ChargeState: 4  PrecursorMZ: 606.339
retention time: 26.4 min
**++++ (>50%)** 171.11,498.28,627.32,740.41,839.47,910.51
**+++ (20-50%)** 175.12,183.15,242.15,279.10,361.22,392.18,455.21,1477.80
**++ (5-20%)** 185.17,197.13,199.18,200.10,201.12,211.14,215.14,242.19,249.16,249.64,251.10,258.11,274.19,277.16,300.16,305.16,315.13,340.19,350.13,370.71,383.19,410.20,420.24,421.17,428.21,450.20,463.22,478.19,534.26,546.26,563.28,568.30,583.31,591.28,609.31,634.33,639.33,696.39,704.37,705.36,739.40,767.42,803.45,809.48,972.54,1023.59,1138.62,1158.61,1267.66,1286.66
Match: LGAADYLIKPLEDLAVLEHSVR
Confidence in the match: 99%
Monoisotopic mass: 2421.3268 Da; Matched intensity: 85%; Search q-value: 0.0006; Observed mass: 2421.327 Da; Residues the ladder does not order: L1-G2, A4-D5, P10-L11
Identified fragments:
- 171.11: b2
- 175.12: y1
- 183.15: int. PL-CO
- 200.10: int. GAA
- 211.14: int. PL
- 242.15: b3
- 242.19: int. IK
- 249.16: int. YL-CO
- 249.64: y4++
- 251.10: int. DY-CO
- 258.11: int. AAD
- 274.19: y2
- 277.16: int. YL
- 279.10: int. DY
- 300.16: int. DLA
- 305.16: y5-H2O++
- 315.13: int. GAAD
- 340.19: int. PLE
- 350.13: int. ADY
- 361.22: y3
- 370.71: y6++
- 392.18: int. DYL
- 410.20: b5-H2O
- 420.24: y7++
- 421.17: int. AADY
- 428.21: b5
- 455.21: int. PLED
- 463.22: int. ADYL
- 498.28: y4
- 563.28: a6
- 568.30: int. PLEDL
- 591.28: b6
- 609.31: y5-H2O
- 627.32: y5
- 634.33: y11++
- 639.33: int. PLEDLA
- 704.37: b7
- 739.40: y13++
- 740.41: y6
- 803.45: y14++
- 839.47: y7
- 910.51: y8
- 1023.59: y9
- 1138.62: y10
- 1267.66: y11
- 1477.80: y13

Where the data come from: Digestion of the proteins employed trypsin. Acquisition: HCD on Q Exactive.